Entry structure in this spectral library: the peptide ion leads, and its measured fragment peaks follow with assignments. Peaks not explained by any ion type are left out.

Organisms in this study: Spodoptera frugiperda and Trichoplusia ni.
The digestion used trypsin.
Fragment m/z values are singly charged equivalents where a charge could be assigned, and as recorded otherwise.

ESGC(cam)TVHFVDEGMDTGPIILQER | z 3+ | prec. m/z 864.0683
110.07	13	immonium H
120.08	14	immonium F
155.08	12	internal GP
175.12	27	y1
183.15	29	internal PI-CO
189.09	7	a2
199.07	11	b2-H2O
211.14	16	internal PI
217.08	15	b2
245.08	9	internal DE
268.17	6	internal GPI
302.10	10	internal DEG
304.16	10	y2
432.22	19	y3
499.23	6	internal HFVD
545.30	50	y4
658.39	56	y5
753.30	10	b7-H2O
771.31	6	b7
771.47	16	y6
868.52	100	y7
900.37	10	b8-H2O
918.38	7	b8
925.55	60	y8
999.43	11	b9-H2O
1017.44	11	b9
1026.59	35	y9
1114.46	7	b10-H2O
1141.63	28	y10
1300.52	10	b12-H2O
1318.54	11	b12
Conf.: 99%

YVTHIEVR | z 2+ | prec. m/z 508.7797
110.07	100	immonium H
112.09	5	immonium R-NH3
136.08	92	immonium Y
158.09	8	y1-NH3
173.13	14	internal VT-CO
175.12	49	y1
201.12	8	internal VT
223.16	6	internal HI-CO
235.14	57	a2
239.11	22	internal TH
251.15	8	internal HI
263.14	15	b2
274.19	36	y2
352.20	7	internal THI
403.23	15	y3
481.24	6	internal THIE
516.31	37	y4
614.33	5	b5
653.37	62	y5
736.41	5	y6-H2O
754.42	74	y6
853.49	9	y7
Conf.: 99%